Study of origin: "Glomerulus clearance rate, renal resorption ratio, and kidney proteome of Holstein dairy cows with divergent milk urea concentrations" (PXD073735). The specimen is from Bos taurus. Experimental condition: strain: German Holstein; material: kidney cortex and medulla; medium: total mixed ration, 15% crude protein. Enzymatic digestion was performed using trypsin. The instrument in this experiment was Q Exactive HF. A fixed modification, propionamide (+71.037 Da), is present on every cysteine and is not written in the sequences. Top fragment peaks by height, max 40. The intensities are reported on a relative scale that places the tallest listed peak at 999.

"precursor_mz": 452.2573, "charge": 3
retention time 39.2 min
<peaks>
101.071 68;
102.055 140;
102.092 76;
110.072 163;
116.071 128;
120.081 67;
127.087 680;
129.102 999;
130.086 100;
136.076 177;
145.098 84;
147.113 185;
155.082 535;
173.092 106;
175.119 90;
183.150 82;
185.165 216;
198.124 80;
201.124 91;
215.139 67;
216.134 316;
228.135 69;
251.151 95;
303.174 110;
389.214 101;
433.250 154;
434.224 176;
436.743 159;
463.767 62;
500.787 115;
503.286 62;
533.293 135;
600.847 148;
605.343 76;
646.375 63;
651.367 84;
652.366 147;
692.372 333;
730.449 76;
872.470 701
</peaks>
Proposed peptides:
1. GPISKPELVGTEK	99%
Modified residues: none; Chemical formula: C60H103N15O20; Monoisotopic mass: 1353.7504 Da; Error: -0.2 ppm; Share of listed intensity explained: 72%; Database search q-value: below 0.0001; Protein: CD2 associated protein (CD2AP, A0A3Q1ME19); Position in protein: 476-488; Species: Bos taurus; Stretches of unproven order: I3-S4, P6-E7, G10-E12
Matched peaks:
<peaks>
101.071 68 <?>;
102.055 140 <imm E>;
102.092 76 <?>;
110.072 163 <?>;
116.071 128 <?>;
120.081 67 <?>;
127.087 680 <a2>;
129.102 999 <y1-18>;
130.086 100 <y1-17>;
136.076 177 <?>;
145.098 84 <?>;
147.113 185 <y1>;
155.082 535 <b2>;
173.092 106 <?>;
175.119 90 <?>;
183.150 82 <?>;
185.165 216 <?>;
198.124 80 <int. SK-18>;
201.124 91 <int. IS>;
215.139 67 <?>;
216.134 316 <int. SK>;
228.135 69 <?>;
251.151 95 <?>;
303.174 110 <?>;
389.214 101 <?>;
433.250 154 <y12(3+)>;
434.224 176 <y4>;
436.743 159 <y8(2+)>;
463.767 62 <?>;
500.787 115 <y9(2+)>;
503.286 62 <?>;
533.293 135 <y5>;
600.847 148 <y11(2+)>;
605.343 76 <?>;
646.375 63 <y6>;
651.367 84 <?>;
652.366 147 <int. PISKPE>;
692.372 333 <b7-17>;
730.449 76 <?>;
872.470 701 <y8>
</peaks>